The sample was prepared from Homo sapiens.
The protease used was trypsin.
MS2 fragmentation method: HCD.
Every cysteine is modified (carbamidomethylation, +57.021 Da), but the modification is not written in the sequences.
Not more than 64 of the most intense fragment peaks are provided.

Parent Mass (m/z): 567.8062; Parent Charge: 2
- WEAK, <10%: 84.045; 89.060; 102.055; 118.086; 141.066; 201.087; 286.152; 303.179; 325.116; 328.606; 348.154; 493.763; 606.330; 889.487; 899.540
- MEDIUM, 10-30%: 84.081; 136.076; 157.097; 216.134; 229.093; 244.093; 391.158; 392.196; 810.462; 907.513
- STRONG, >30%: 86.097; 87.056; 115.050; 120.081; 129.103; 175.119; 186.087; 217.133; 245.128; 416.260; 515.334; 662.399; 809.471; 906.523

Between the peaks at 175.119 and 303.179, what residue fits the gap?
Subtraction gives 128.060, which matches the residue mass of glutamine (Q) (128.059).

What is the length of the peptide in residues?
9 residues long.

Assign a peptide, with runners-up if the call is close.
(+43.01)-ANPFFVLQR
Probability: 99%

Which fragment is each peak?
mz,ion
84.045,Imm-Q-NH3
86.097,Imm-L/I
87.056,a1
115.050,b1
120.081,Imm-F
175.119,y1
217.133,internal PF-CO
229.093,b2
245.128,internal PF
286.152,y2-NH3
303.179,y2
392.196,internal PFF
416.260,y3
515.334,y4
662.399,y5
809.471,y6
889.487,y7-NH3
906.523,y7

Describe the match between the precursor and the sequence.
Theory gives m/z 567.8064; the error is then -0.3 ppm.